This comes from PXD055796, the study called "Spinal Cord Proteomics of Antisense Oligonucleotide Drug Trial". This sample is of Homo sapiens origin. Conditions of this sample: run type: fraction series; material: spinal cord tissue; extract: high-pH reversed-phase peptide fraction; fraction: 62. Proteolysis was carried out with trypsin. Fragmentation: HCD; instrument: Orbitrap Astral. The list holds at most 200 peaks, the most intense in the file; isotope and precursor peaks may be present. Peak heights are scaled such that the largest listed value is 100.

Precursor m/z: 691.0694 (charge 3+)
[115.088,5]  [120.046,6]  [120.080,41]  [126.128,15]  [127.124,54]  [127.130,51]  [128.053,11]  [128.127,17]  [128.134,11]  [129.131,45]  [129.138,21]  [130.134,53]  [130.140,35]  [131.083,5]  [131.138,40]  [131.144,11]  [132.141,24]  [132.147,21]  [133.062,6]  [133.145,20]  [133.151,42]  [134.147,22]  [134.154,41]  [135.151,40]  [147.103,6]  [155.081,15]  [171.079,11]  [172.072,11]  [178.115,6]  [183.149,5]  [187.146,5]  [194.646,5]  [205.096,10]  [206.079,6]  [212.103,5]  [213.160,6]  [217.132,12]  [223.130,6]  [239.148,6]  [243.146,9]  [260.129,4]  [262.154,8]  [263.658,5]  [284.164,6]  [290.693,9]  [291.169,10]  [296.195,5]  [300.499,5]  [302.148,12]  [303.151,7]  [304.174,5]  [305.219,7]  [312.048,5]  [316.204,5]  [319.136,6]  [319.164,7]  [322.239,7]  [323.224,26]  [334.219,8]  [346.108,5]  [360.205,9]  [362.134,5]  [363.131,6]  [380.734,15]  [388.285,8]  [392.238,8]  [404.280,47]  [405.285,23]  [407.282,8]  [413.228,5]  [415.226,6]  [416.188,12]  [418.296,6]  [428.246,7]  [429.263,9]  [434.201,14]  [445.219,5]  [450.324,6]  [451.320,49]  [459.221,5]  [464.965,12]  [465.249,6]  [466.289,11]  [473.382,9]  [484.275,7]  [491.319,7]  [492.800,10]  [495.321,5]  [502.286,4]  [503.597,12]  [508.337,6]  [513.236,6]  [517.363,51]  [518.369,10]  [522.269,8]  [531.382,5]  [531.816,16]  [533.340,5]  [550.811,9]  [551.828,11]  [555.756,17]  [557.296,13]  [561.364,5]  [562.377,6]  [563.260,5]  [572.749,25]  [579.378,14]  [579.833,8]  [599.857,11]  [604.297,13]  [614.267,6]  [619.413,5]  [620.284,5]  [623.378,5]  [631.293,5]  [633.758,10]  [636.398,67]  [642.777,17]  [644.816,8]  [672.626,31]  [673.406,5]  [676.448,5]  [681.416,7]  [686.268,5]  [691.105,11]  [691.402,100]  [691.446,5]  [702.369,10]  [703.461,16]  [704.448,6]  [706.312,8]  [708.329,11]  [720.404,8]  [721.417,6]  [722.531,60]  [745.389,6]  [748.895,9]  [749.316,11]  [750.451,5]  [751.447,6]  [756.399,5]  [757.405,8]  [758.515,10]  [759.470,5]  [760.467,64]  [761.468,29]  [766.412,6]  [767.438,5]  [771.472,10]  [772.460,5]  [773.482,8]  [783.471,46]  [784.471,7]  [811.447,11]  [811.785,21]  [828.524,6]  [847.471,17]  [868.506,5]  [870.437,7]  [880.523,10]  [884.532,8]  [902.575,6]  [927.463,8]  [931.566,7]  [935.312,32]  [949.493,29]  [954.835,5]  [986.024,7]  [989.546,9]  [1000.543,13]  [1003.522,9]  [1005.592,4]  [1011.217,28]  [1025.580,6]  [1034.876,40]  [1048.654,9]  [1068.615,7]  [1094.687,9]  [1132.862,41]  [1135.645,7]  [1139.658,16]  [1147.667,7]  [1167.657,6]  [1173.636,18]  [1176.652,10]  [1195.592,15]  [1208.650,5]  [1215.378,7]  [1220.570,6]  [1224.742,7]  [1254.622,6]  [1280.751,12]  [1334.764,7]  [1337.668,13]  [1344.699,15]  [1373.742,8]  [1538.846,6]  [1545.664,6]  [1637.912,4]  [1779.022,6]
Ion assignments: 451.320: y1 +K(tmtpro), 579.378: y2 +Q, 636.398: y3 +G, 783.471: y4 +F, 392.238: y4++, 404.280: b1 +(tmtpro)-V, 517.363: b2 +I, 760.467: b4 +WG, 561.364: y2-H2O, 172.072: int. GGG, 302.148: int. GPF, 120.080: imm(F), 126.128: tag reporter, 127.124: tag reporter, 127.130: tag reporter, 128.127: tag reporter, 128.134: tag reporter, 129.131: tag reporter, 129.138: tag reporter, 130.134: tag reporter, 130.140: tag reporter, 131.138: tag reporter, 131.144: tag reporter, 132.141: tag reporter, 132.147: tag reporter, 133.145: tag reporter, 133.151: tag reporter, 134.147: tag reporter, 134.154: tag reporter, 135.151: tag reporter, 405.285: b1 iso1, 518.369: b2 iso1, 761.468: b4 iso1, 784.471: y4 iso1
Peptide: (tmtpro)-VIWGPFGGGIFGQK(tmtpro) - 99%
Modifications: a TMTpro tag on the N-terminus and a TMTpro tag on K14 | Elemental formula: C88[13C]14H153N19[15N]4O22 | Calculated mass: 2070.1912 Da | Intensity explained: 39% | Bonds covered: 7 of 13 | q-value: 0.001 | From protein: Rho GTPase-activating protein 24 (ARHGAP24, Q8N264) | Residues: 123-136 | Taxon: Homo sapiens | Residues whose order the peaks leave open: W3-G4, P5-I10